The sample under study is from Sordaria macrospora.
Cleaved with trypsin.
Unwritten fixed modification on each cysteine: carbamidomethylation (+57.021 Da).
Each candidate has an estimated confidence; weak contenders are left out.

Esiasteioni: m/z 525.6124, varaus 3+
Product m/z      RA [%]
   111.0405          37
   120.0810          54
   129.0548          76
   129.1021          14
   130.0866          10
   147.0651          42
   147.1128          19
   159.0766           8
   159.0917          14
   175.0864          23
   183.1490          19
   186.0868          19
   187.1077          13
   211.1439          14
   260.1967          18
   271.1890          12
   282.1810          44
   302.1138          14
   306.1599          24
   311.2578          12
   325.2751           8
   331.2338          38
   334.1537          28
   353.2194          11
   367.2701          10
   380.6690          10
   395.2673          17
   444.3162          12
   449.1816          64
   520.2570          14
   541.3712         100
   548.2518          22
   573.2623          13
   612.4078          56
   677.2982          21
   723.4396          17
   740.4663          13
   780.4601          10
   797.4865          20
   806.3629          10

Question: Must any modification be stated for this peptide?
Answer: No modification to report.

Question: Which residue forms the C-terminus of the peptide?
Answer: Residue: lysine (K).

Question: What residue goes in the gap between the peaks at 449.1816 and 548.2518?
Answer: The residue matching the gap of 99.0702 is valine (V), residue mass 99.0684.

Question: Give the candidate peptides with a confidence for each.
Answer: FWDVETGQAPIALK
Certainty: 99%
Other contenders: n/a

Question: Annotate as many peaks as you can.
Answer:
m/z 120.0810: imm F
m/z 129.1021: y1-H2O+
m/z 130.0866: y1-NH3+
m/z 147.1128: y1+
m/z 159.0766: int TG
m/z 159.0917: imm W
m/z 183.1490: int PI-CO
m/z 186.0868: int GQ
m/z 211.1439: int PI
m/z 260.1967: y2+
m/z 271.1890: y5++
m/z 282.1810: int API
m/z 302.1138: int WD
m/z 306.1599: a2+
m/z 331.2338: y3+
m/z 334.1537: b2+
m/z 353.2194: int APIA
m/z 395.2673: int PIAL
m/z 444.3162: y4+
m/z 449.1816: b3+
m/z 520.2570: a4+
m/z 541.3712: y5+
m/z 548.2518: b4+
m/z 612.4078: y6+
m/z 677.2982: b5+
m/z 723.4396: y7-NH3+
m/z 740.4663: y7+
m/z 780.4601: y8-NH3+
m/z 797.4865: y8+

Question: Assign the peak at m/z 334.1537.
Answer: The signal at m/z 334.1537 corresponds to b2+, namely the first 2 residues (FW), charge 1+.